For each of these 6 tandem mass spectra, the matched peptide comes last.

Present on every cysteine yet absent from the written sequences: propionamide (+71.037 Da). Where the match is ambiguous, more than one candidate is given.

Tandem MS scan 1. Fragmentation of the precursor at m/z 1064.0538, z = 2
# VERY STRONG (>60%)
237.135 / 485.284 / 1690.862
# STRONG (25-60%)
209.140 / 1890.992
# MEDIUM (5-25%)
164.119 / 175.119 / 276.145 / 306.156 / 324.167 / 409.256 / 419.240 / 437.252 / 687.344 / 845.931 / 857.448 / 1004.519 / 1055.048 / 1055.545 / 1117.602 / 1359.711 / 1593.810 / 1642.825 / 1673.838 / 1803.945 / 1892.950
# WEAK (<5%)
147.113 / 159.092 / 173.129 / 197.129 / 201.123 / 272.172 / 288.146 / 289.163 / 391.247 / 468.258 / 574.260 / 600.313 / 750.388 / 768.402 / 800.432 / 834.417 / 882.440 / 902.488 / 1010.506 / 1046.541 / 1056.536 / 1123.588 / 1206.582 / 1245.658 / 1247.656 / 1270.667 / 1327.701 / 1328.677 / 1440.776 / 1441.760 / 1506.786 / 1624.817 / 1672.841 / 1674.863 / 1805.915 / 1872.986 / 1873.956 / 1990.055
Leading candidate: HVSLPSFNQLFGLSDPVNR
Estimated probability: 99%
Matched intensity: 89%
Identified fragments: 173.129 SL-CO internal; 175.119 y1+; 197.129 PV internal; 201.123 SL internal; 209.140 a2+; 237.135 b2+; 289.163 y2+; 306.156 b3-H2O+; 324.167 b3+; 409.256 a4+; 419.240 b4-H2O+; 437.252 b4+; 468.258 y4-NH3+; 485.284 y4+; 574.260 PSFNQ internal; 600.313 y5+; 687.344 y6+; 750.388 b7-H2O+; 768.402 b7+; 800.432 y7+; 845.931 y15++; 857.448 y8+; 882.440 b8+; 902.488 y16++; 1004.519 y9+; 1010.506 b9+; 1055.048 precursor-H2O++; 1055.545 precursor-NH3++; 1117.602 y10+; 1123.588 b10+; 1245.658 y11+; 1270.667 b11+; 1327.701 b12+; 1359.711 y12+; 1440.776 b13+; 1506.786 y13+; 1593.810 y14+; 1624.817 b15-H2O+; 1642.825 b15+; 1672.841 y15-H2O+; 1673.838 y15-NH3+; 1690.862 y15+; 1803.945 y16+; 1872.986 y17-H2O+; 1873.956 y17-NH3+; 1890.992 y17+; 1990.055 y18+

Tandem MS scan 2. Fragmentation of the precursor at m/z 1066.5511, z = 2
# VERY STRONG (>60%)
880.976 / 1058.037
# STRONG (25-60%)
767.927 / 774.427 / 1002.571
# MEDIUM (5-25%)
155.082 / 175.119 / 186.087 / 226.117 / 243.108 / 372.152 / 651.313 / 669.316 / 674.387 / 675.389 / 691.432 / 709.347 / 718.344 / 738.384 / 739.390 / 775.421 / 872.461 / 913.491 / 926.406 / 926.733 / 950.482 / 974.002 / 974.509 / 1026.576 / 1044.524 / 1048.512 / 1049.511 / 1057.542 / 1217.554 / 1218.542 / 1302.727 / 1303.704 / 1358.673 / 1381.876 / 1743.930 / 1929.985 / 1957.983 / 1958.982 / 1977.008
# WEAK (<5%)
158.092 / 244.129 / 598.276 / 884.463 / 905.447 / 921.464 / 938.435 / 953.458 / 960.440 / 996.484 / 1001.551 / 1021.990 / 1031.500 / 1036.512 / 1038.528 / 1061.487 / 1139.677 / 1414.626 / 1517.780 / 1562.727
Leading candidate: NAGEPENTYILRPVFQQR
Estimated probability: 90%
Matched intensity: 58%
Identified fragments: 158.092 a2+; 175.119 y1+; 186.087 b2+; 243.108 b3+; 372.152 b4+; 718.344 PENTYI internal; 767.927 y12++; 774.427 y6+; 872.461 y14-NH3++; 880.976 y14++; 913.491 y7-NH3+; 974.002 y16++; 974.509 y16++ isotope; 1026.576 y8-NH3+; 1057.542 precursor-H2O++; 1058.037 precursor-NH3++; 1139.677 y9-NH3+; 1302.727 y10-NH3+; 1358.673 b12+; 1743.930 y14-NH3+; 1929.985 y16-NH3+; 1957.983 b17+; 1958.982 b17+ isotope

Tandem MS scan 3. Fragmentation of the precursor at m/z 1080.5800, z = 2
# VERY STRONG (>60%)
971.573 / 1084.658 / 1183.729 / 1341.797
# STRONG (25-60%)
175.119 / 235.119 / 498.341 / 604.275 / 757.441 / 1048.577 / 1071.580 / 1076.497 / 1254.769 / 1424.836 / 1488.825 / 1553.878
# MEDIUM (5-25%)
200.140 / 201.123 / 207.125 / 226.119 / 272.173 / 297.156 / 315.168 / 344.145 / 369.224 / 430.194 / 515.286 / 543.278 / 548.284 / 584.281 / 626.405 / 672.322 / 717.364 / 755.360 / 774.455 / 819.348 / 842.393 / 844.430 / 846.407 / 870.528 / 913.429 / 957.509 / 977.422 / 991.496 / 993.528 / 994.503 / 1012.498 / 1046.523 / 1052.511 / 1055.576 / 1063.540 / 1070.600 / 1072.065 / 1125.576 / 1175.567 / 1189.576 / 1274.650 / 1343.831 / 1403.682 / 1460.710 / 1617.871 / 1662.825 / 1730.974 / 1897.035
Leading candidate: AKDDLEM[Oxidation]SAVITIMQPILR
Estimated probability: 99%
Matched intensity: 75%
Identified fragments: 175.119 y1+; 200.140 b2+; 226.119 QP internal; 297.156 b3-H2O+; 315.168 b3+; 344.145 DDL internal; 430.194 b4+; 498.341 y4+; 515.286 a5+; 543.278 b5+; 626.405 y5+; 672.322 b6+; 755.360 b7-CH4SO+; 757.441 y6+; 819.348 b7+; 842.393 b8-CH4SO+; 870.528 y7+; 913.429 b9-CH4SO+; 971.573 y8+; 977.422 b9+; 993.528 b18++; 1012.498 b10-CH4SO+; 1048.577 precursor-CH4SO++; 1071.580 precursor-H2O++; 1072.065 precursor-NH3++; 1076.497 b10+; 1084.658 y9+; 1125.576 b11-CH4SO+; 1183.729 y10+; 1189.576 b11+; 1254.769 y11+; 1341.797 y12+; 1424.836 y13-CH4SO+; 1488.825 y13+; 1553.878 y14-CH4SO+; 1617.871 y14+; 1662.825 b15+; 1730.974 y15+

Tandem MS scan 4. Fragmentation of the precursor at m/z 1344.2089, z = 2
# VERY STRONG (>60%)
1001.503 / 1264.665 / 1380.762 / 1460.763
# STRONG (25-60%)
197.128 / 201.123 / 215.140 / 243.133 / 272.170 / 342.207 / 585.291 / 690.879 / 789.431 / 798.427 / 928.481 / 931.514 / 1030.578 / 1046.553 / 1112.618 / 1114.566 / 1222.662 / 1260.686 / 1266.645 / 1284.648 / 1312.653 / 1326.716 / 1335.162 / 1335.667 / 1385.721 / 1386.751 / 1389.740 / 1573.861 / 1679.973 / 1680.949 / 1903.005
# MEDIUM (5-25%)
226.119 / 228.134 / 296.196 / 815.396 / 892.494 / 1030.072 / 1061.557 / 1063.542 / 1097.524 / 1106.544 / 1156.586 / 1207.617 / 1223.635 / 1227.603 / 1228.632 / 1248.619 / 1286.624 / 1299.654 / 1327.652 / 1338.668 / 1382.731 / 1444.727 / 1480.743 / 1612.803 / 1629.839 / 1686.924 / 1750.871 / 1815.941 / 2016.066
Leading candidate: DLENLSLSELIAETIDVDNSQIKK
Estimated probability: 90%
Matched intensity: 25%
Identified fragments: 201.123 a2+; 585.291 b5+; 931.514 y8+; 1046.553 y9+; 1097.524 b10-NH3+; 1114.566 b10+; 1260.686 y11+; 1335.667 precursor-NH3++; 1389.740 y12+; 1460.763 y13+; 1573.861 y14+; 1686.924 y15+; 1815.941 y16+; 1903.005 y17+; 2016.066 y18+

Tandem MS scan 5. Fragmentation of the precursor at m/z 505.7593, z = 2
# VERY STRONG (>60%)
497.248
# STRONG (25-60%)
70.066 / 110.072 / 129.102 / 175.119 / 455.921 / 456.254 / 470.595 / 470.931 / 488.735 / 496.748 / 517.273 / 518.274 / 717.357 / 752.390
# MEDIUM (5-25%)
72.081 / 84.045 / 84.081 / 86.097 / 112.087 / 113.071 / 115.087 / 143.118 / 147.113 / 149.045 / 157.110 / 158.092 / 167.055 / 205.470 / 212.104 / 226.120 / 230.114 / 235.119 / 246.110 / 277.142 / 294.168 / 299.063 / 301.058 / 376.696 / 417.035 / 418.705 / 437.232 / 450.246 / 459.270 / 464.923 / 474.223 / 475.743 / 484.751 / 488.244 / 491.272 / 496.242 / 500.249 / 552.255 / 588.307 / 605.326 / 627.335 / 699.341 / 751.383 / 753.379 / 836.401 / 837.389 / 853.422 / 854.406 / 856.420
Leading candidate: HREEIGNR
Estimated probability: 99%
Matched intensity: 35%
Identified fragments: 84.045 E-H2O immonium; 86.097 L/I immonium; 110.072 H immonium; 112.087 R-NH3 immonium; 157.110 y1-H2O+; 158.092 y1-NH3+; 175.119 y1+; 277.142 b2-NH3+; 294.168 b2+; 418.705 b7++; 437.232 y7++; 459.270 y4+; 497.248 precursor-NH3++; 552.255 b4+; 588.307 y5+; 699.341 y6-H2O+; 717.357 y6+; 836.401 b7+; 856.420 y7-NH3+

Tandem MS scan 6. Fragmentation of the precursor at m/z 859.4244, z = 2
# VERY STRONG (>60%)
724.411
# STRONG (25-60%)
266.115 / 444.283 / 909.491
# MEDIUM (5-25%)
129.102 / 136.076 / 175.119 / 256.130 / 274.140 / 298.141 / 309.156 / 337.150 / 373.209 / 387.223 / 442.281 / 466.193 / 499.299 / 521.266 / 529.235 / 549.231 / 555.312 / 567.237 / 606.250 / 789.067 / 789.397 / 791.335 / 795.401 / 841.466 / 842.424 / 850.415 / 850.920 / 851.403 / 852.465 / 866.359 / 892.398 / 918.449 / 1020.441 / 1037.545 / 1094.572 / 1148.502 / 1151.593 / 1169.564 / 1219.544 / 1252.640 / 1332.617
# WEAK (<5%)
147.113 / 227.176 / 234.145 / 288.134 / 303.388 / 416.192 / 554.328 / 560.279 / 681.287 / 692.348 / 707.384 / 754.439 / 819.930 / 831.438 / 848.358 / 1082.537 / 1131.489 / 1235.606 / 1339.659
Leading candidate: [Gln->pyro-Glu]-QGPAETGGQGQPQGPGLR
Estimated probability: 99%
Matched intensity: 62%
Identified fragments: 175.119 y1+; 266.115 b3+; 298.141 PAE internal; 309.156 a4+; 337.150 b4+; 442.281 y4+; 466.193 b5+; 499.299 y5+; 549.231 b6-H2O+; 567.237 b6+; 606.250 b7-H2O+; 681.287 b8+; 707.384 y7-NH3+; 724.411 y7+; 791.335 b9-H2O+; 848.358 b10-H2O+; 850.415 precursor-H2O++; 850.920 precursor-H2O++ isotope; 852.465 y8+; 866.359 b10+; 909.491 y9+; 1037.545 y10+; 1094.572 y11+; 1151.593 y12+; 1219.544 b13+; 1235.606 y13-NH3+; 1252.640 y13+

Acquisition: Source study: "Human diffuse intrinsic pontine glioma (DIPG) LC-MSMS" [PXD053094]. The sample was taken from Homo sapiens. Recorded for this sample: material: anti-Flag immunoprecipitate from whole-cell lysate; extract: Flag affinity pull-down, SDS-PAGE gel bands. Digested with trypsin. The measurements used Q Exactive HF as the mass spectrometer and HCD for fragmentation.